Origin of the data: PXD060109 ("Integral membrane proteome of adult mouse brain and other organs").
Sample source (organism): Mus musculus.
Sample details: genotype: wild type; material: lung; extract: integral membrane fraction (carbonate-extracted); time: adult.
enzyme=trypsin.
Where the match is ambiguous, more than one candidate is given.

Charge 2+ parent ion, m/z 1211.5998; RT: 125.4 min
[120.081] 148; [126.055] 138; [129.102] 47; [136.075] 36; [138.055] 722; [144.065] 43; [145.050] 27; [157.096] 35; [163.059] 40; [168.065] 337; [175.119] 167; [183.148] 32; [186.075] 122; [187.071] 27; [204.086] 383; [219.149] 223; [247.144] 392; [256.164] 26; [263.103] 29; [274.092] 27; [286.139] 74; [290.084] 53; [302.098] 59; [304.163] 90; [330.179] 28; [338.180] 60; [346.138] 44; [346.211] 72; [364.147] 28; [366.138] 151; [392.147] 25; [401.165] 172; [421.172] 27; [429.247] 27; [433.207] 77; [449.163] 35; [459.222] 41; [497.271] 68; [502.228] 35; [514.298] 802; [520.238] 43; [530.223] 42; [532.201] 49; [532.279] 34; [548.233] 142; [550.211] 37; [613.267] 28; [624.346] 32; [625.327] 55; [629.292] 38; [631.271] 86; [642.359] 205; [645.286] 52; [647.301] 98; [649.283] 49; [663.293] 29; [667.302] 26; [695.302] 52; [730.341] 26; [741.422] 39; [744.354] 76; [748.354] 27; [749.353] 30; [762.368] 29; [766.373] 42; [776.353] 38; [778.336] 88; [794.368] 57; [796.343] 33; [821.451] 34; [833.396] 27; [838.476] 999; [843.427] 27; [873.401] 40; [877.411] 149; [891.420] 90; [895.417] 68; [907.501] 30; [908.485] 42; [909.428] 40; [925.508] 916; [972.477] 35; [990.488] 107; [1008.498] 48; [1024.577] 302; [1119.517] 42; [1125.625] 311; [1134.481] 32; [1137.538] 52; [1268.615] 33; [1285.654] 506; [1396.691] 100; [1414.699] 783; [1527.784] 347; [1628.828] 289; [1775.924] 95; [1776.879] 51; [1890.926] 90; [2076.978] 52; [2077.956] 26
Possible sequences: {"VFVGEDFTIEC(cam)TVSPVQPLER": "confident, 99%"}
Modifications: carbamidomethylation on C11 | Molecular formula: C108H168N26O35S | Calculated mass: 2421.1886 Da | Precursor mass error: -1.5 ppm | Cleavages seen: 17 of 20 | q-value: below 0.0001 | Source protein: Intercellular adhesion molecule 2 (Icam2, P35330) | Location: 124-144 | Protein's organism: Mus musculus | Measured neutral mass: 2421.185 Da | Residues whose order the peaks leave open: V1-F2, G4-E5, P18-L19
Peak assignments:
175.119,y1
304.163,y2
514.298,y4
642.359,y5
741.422,y6
838.476,y7
925.508,y8
1024.577,y9
1125.625,y10
1285.654,y11
1414.699,y12
1527.784,y13
1628.828,y14
1890.926,y16
2076.978,y18
247.144,b2
346.211,b3
532.279,b5
647.301,b6
794.368,b7
895.417,b8
1008.498,b9
1137.538,b10
497.271,y4-NH3
624.346,y5-H2O
625.327,y5-NH3
821.451,y7-NH3
907.501,y8-H2O
908.485,y8-NH3
1268.615,y11-NH3
1396.691,y12-H2O
629.292,b6-H2O
776.353,b7-H2O
877.411,b8-H2O
990.488,b9-H2O
219.149,a2
766.373,a7
129.102,int VG-CO
157.096,int VG
187.071,int GE
263.103,int DF
286.139,int VGE
302.098,int GED
346.138,int DFT-H2O
364.147,int DFT
392.147,int EDF
401.165,int VGED
433.207,int FVGE
449.163,int GEDF
120.081,immonium F